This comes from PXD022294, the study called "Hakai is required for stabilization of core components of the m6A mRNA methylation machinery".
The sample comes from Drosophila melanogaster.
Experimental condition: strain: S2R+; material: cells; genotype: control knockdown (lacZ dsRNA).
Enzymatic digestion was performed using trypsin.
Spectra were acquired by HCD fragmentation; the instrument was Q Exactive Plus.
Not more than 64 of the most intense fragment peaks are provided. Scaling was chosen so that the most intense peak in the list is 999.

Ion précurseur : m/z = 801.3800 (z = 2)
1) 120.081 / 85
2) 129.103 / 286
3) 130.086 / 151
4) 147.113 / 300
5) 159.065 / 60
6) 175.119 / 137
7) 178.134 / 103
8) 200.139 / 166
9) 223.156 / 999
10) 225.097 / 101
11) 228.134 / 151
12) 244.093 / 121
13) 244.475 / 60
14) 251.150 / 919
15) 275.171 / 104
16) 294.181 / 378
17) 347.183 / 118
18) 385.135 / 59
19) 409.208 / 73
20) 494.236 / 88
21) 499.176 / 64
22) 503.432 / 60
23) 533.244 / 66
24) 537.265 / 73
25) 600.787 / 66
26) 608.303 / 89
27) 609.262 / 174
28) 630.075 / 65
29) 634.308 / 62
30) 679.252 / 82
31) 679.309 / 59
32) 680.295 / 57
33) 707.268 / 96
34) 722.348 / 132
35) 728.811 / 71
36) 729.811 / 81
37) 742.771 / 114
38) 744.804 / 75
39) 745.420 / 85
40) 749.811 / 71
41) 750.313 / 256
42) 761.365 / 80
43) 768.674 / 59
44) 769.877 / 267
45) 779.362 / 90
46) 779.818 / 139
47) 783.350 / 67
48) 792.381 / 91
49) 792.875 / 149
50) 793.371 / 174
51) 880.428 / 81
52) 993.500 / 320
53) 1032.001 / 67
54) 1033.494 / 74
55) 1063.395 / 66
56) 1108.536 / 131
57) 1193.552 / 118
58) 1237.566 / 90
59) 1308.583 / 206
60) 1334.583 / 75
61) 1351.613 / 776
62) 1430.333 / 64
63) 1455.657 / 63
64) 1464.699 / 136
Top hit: HINEDGTINAQDFK (99%)
Modifications: none | Elemental formula: C68H104N20O25 | Theoretical neutral mass: 1600.7481 Da | Mass error: -1.7 ppm | Explained intensity: 71% | Source protein: U5 small nuclear ribonucleoprotein 200 kDa helicase (Brr2, Q9VUV9) | Protein's organism: Drosophila melanogaster
Peaks accounted for:
120.08 → Imm-F
129.10 → y1-H2O
130.09 → y1-NH3
147.11 → y1
200.14 → int. IN-CO
223.16 → a2
228.13 → int. IN
244.09 → int. NE
251.15 → b2
294.18 → y2
347.18 → b3-H2O
409.21 → y3
494.24 → b4
537.27 → y4
608.30 → y5
609.26 → b5
722.35 → y6
750.31 → b7-NH3
792.38 → prec-H2O 2+
792.88 → prec-NH3 2+
793.37 → prec-NH3 2+ isotope
993.50 → y9
1108.54 → y10
1193.55 → b11
1237.57 → y11
1308.58 → b12
1334.58 → y12-NH3
1351.61 → y12
1455.66 → b13
1464.70 → y13